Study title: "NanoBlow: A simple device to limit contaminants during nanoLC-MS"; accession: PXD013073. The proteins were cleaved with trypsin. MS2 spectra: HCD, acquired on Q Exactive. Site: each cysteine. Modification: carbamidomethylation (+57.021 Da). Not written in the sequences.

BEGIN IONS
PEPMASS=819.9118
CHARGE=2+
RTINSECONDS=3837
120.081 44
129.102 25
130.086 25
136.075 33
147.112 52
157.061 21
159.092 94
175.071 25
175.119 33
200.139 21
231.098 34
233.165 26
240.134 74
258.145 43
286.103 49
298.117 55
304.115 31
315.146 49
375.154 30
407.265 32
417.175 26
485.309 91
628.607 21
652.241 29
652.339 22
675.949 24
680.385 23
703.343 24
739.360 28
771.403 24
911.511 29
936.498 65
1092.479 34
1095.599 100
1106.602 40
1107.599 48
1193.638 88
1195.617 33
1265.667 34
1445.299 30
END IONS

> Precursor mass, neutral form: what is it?
With 1.00728 as the proton mass, (m/z − 1.00728) × 2 = 1637.809 Da.

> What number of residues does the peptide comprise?
A total of 15 residues.

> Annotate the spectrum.
147.112 (y(1) +K); 407.265 (y(3) +FL); 680.385 (y(5) +CL); 936.498 (y(7) +QQ); 1106.602 (y(9) +GI); 1193.638 (y(10) +S); 175.071 (b(2) +SS); 304.115 (b(3) +E); 375.154 (b(4) +A); 129.102 (y(1)-H2O); 130.086 (y(1)-NH3); 157.061 (b(2)-H2O); 286.103 (b(3)-H2O); 240.134 (internal SGI-H2O); 258.145 (internal SGI); 120.081 (immonium F); 1107.599 (y(9) isotope)

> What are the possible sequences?
SSEAASGIQQCLFLK
Probability: 99%

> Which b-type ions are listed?
b2, b3 and b4.

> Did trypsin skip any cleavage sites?
It has none.

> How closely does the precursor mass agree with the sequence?
The theoretical m/z is 819.9114, which gives an error of +0.5 ppm.

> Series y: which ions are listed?
y1, y3, y5, y7, y9 and y10.